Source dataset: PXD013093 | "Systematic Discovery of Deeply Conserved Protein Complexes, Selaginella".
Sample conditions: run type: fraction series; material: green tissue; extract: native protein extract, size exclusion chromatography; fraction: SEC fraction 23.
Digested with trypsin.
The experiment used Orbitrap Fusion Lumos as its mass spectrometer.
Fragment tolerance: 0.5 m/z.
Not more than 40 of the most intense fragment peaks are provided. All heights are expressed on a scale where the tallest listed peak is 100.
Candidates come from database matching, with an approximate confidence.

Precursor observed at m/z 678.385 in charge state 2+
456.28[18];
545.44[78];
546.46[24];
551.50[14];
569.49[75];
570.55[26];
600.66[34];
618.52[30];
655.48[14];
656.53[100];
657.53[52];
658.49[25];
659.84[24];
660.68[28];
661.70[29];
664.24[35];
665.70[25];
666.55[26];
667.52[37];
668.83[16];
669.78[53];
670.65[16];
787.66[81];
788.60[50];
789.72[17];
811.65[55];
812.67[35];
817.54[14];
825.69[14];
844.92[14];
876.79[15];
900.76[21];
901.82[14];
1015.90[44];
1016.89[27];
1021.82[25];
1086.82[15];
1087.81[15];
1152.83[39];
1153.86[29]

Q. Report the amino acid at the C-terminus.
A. K, lysine.

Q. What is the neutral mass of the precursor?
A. 1354.755 Da. Working: subtract the proton mass 1.00728 from the m/z, then multiply by 2.

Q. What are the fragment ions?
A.
545.44 y(5)
787.66 y(7) +LE
900.76 y(8) +I
1015.90 y(9) +D
1086.82 y(10) +A
600.66 y(11)++ +L
456.28 b(5)
569.49 b(6) +I
811.65 b(8) +LE
1021.82 b(10) +PI
1152.83 b(11) +M
551.50 b(6)-H2O
669.78 prec-H2O++
546.46 y(5) 13C
570.55 b(6) 13C
788.60 y(7) 13C
812.67 b(8) 13C
901.82 y(8) 13C
1016.89 y(9) 13C
1153.86 b(11) 13C

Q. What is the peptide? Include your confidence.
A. GVLADILEPIMGK
Assignment confidence: confident

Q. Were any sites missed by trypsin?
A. No missed sites.

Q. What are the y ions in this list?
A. y5, y7, y8, y9, y10 and y11.

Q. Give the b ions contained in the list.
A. b5, b6, b8, b10 and b11.

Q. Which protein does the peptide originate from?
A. Uncharacterized protein CYP97B18 (CYP97B18, D8RBG8), residues 133 to 145; the same sequence is also encoded elsewhere (other genes: 1).